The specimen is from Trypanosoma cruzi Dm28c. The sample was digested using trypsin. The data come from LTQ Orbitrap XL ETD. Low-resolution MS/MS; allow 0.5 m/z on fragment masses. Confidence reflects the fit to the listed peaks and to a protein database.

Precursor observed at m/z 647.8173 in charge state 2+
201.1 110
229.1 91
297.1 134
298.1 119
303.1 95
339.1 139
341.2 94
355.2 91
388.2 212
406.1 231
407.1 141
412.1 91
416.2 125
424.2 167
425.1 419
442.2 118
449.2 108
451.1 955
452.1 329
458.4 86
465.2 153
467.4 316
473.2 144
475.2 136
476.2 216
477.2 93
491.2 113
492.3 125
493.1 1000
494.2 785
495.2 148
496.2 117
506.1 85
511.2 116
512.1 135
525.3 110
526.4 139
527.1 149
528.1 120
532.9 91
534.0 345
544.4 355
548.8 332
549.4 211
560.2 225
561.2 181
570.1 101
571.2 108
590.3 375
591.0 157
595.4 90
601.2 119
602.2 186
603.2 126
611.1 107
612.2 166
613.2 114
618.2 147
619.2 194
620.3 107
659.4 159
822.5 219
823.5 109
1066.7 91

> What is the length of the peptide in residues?
10 residues in total.

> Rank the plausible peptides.
DLDEYDKLQR
Certainty: 0.99

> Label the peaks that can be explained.
590.3 = y9^2; 544.4 = y4; 534.0 = y8^2; 467.4 = y7-H2O^2; 822.5 = y6; 659.4 = y5; 618.2 = b5-H2O; 473.2 = b4; 526.4 = y4-H2O; 416.2 = y3; 201.1 = a2; 823.5 = y6 M+1; 303.1 = y2; 1066.7 = y8; 229.1 = b2